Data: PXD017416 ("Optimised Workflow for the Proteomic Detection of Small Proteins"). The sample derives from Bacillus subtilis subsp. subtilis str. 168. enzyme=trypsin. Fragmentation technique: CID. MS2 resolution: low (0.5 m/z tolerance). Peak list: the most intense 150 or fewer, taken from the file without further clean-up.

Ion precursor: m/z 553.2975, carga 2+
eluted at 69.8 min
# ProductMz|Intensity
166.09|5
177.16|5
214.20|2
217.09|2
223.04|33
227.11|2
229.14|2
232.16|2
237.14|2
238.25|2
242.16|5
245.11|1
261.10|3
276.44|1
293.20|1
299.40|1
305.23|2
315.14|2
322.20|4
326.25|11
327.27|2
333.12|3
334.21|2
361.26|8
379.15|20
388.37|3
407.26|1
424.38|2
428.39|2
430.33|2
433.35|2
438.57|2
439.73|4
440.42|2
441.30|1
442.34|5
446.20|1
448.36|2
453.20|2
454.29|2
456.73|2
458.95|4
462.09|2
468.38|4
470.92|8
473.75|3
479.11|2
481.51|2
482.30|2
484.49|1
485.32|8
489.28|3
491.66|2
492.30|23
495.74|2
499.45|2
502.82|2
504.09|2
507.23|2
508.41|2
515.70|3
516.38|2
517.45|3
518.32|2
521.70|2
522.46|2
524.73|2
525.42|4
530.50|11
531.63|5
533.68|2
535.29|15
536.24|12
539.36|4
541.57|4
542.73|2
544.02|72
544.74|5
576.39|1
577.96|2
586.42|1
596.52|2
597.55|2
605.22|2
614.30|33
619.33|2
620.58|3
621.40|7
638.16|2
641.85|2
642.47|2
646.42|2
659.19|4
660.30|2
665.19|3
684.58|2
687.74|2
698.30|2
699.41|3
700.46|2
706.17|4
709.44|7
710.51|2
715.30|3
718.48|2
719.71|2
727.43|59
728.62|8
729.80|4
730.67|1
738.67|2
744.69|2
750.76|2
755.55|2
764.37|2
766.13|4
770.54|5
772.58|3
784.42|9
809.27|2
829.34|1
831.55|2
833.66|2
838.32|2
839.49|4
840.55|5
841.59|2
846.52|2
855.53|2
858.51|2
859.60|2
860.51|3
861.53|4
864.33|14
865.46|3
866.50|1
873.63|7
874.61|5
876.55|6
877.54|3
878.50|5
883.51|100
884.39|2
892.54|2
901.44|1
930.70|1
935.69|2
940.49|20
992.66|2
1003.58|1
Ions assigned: 166.09 y1 +F, 223.04 y2 +G, 322.20 y3 +V, 379.15 y4 +G, 492.30 y5 +I, 621.40 y6 +E, 864.33 y8 +NE, 242.16 b2 +LK, 485.32 b4 +NE, 614.30 b5 +E, 727.43 b6 +I, 784.42 b7 +G, 883.51 b8 +V, 940.49 b9 +G, 361.26 y4-H2O, 709.44 b6-H2O, 214.20 a2, 544.02 prec-H2O 2+, 710.51 b6-H2O isotope, 728.62 b6 isotope, 884.39 b8 isotope
Best match: LKNEEIGVGF
Probability correct: 99%
Could also be: none in contention
Modifications: none
Formula: C50H80N12O16
Calculated mass: 1104.5815 Da
Precursor error: -1.0 ppm
Bond coverage: 7 of 9
From protein: Chaperonin GroEL (groEL, P28598)
Residues: 466-475
Organism: Bacillus subtilis
Observed mass: 1104.580 Da
Peptide ends: one end was not made by the enzyme
Stretches of unproven order: L1-K2, N3-E4